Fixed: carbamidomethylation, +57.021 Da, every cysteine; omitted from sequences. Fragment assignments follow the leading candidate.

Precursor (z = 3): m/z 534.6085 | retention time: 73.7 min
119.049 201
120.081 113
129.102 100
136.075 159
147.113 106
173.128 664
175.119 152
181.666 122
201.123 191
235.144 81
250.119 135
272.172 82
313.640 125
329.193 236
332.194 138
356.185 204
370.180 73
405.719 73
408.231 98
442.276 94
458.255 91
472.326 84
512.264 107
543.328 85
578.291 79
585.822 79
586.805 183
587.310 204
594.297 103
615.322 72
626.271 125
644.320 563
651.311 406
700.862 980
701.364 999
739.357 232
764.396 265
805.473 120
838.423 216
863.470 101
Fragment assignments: F immonium (120.081) | y1-H2O (129.102) | y1 (147.113) | b6(2+) (313.640) | y3 (332.194) | b7(2+) (370.180) | y11(2+) (585.822) | y5 (594.297) | b6 (626.271) | y6 (651.311) | b7 (739.357) | y7 (764.396) | b8 (838.423) | y8 (863.470)
Match: TCVAHGIVLGFDGQK - 80% or TVCAHGIVLGFDGQK - 15%

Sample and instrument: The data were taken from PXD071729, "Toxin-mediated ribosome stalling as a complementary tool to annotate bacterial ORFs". Origin (species): Mycobacterium tuberculosis H37Rv. Digestion: trypsin. Instrument of acquisition: Orbitrap Eclipse.